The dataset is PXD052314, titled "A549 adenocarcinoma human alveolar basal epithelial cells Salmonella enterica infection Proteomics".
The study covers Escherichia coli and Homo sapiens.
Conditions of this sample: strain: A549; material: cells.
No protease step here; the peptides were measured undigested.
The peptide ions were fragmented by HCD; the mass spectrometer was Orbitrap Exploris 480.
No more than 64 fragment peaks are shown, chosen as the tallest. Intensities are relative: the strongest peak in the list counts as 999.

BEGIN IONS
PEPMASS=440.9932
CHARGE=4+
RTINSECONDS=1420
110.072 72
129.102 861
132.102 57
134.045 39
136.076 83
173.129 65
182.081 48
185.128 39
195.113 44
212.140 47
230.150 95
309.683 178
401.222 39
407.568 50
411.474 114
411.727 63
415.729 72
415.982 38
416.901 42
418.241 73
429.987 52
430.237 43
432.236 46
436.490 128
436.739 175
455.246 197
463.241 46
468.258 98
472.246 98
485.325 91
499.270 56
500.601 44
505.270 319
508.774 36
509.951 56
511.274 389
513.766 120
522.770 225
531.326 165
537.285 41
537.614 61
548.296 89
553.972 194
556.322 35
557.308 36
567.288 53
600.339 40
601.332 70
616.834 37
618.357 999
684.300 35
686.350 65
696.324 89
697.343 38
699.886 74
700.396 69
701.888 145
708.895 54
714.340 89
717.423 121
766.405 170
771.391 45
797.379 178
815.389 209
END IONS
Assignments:
y1 134.045
b2-H2O 212.140
b2 230.150
y5^2+ 309.683
y14^4+ 415.729
y14^4+ isotope 415.982
y3 418.241
p-H2O^4+ 436.490
p-NH3^4+ 436.739
b8-H2O^2+ 463.241
y12^3+ 468.258
b8^2+ 472.246
y13^3+ 511.274
b9-H2O^2+ 513.766
b9^2+ 522.770
y4 531.326
y14^3+ 553.972
y5-NH3 601.332
y10^2+ 616.834
y5 618.357
y6-NH3 700.396
y12^2+ 701.888
y6 717.423
y13^2+ 766.405
Candidate peptides:
1. TKEGIREETVSLRKD [0.99]
Theoretical neutral mass: 1759.9428 Da; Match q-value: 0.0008; From protein: Proteasome subunit beta type-1 (PSMB1, P20618); Protein positions: 227-241; Order not fixed by the main ion series: G4-I5, R6-E8, R13-K14